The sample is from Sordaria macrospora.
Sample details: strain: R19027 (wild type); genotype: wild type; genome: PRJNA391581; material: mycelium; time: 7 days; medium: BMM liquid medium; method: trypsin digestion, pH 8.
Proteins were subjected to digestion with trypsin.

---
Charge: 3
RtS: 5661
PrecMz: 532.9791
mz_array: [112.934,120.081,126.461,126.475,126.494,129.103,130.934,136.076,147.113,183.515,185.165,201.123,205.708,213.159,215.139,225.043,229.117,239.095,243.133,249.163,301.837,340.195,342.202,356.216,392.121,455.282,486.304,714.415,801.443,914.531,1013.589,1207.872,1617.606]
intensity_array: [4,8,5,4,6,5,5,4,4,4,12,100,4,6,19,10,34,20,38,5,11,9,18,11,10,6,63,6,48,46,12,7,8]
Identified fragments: 147.113 [y1] | 486.304 [y5] | 714.415 [y7] | 801.443 [y8] | 914.531 [y9] | 229.117 [b2] | 342.202 [b3] | 129.103 [y1-H2O] | 201.123 [a2] | 185.165 [internal LV-CO] | 213.159 [internal LV] | 215.139 [internal LE-CO] | 243.133 [internal LE] | 340.195 [internal PGGK] | 356.216 [internal LLE]
Possible peptides:
- DLLELVLSEVPGGKK (firm)
Modified residues: none
Calculated mass: 1595.9134 Da
Error: +1.3 ppm
Intensity explained: 76%
Backbone bonds with an ion: 7 of 14
Protein: AB hydrolase-1 domain-containing protein (SMACR_06471, A0A8S8ZKK3)
Residues: 125-139